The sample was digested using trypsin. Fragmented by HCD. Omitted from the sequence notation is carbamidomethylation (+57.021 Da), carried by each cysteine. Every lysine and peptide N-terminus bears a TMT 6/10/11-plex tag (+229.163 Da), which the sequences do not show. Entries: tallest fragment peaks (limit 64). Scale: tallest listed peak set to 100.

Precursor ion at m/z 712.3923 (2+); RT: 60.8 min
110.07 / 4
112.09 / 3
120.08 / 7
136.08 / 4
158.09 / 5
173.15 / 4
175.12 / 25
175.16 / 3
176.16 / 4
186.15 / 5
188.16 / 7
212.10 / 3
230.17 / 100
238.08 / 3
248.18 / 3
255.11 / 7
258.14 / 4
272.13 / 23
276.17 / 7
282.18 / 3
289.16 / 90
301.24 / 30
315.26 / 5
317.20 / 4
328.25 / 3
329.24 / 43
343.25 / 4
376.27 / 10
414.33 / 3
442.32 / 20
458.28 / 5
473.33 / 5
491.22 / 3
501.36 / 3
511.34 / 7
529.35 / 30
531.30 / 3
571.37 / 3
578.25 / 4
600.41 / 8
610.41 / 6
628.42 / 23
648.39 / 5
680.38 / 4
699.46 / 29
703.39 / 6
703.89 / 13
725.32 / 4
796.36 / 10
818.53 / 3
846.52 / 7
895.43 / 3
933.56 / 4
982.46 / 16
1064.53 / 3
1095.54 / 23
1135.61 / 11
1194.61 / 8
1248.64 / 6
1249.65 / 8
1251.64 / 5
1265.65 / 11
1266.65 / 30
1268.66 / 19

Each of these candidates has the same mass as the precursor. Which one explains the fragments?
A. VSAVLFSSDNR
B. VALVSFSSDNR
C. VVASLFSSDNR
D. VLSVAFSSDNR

D fits best. Matched b and y ion counts: 12 for A, 12 for B, 12 for C and 17 for D.

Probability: 0.99
Assignments: 112.09 (Imm-R-NH3); 120.08 (Imm-F); 158.09 (y1-NH3); 175.12 (y1); 230.17 (tag ion); 258.14 (int SVA); 272.13 (y2-NH3); 289.16 (y2); 301.24 (a1); 329.24 (b1); 414.33 (a2); 442.32 (b2); 491.22 (y4); 501.36 (a3); 511.34 (b3-H2O); 529.35 (b3); 578.25 (y5); 610.41 (b4-H2O); 628.42 (b4); 699.46 (b5); 725.32 (y6); 796.36 (y7); 818.53 (a6); 846.52 (b6); 895.43 (y8); 933.56 (b7); 982.46 (y9); 1095.54 (y10); 1135.61 (b9)